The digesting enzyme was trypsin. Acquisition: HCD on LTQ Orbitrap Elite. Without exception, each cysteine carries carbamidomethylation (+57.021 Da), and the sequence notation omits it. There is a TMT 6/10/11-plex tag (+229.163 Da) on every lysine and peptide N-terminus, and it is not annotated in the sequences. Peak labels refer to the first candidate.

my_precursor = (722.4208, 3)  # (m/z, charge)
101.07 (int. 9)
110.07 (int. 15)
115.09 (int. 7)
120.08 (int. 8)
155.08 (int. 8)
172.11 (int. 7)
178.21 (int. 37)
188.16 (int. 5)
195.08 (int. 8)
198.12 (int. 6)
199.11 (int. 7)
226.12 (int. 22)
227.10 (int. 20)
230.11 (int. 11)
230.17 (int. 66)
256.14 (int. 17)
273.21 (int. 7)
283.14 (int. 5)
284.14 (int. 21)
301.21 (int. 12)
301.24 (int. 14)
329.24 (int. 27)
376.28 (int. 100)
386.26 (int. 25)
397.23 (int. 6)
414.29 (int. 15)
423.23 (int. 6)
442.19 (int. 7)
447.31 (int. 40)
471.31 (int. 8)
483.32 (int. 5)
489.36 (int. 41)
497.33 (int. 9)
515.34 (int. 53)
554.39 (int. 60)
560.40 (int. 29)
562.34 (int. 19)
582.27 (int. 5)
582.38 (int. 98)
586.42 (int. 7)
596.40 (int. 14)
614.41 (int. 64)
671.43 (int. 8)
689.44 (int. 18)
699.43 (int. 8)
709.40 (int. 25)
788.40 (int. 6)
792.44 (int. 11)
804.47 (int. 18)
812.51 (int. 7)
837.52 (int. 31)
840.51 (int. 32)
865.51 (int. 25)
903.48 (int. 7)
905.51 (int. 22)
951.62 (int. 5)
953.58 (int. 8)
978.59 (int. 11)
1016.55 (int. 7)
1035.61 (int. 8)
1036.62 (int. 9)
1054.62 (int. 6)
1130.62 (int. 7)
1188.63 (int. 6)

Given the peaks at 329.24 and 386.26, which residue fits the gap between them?
The peaks are 57.02 apart, matching glycine (G) with residue mass 57.02.

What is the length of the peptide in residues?
16 residues long.

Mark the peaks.
y1 +K (376.28), y2 +I (489.36), y3 +A (560.40), y4 +E (689.44), y5 +D (804.47), y6 +T (905.51), y8 +PQ (1130.62), y12^2 (792.44), b1 +V (329.24), b2 +G (386.26), b3 +P (483.32), b4 +V (582.38), b6 +PW (865.51), b7 +L (978.59), b8 +G (1035.61), y4-H2O (671.43), y7-NH3 (1016.55), a1 (301.24), a4 (554.39), a6 (837.52), GPQ internal (283.14), PQTD internal (442.19), Imm-Q (101.07), intact tag (230.17), b8 M+1 (1036.62)

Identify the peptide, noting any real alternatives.
VGPVPWLGPQTDEAIK
Assignment confidence: 99%
Next best: -
Probably mixed in: ALTVPELTQQM(ox)FDAK (3+, m/z 722.73): b2 (414.29), y2 (447.31), b3 (515.34), y3 (562.34), b4 (614.41), y4 (709.40), b6 (840.51), b7 (953.58)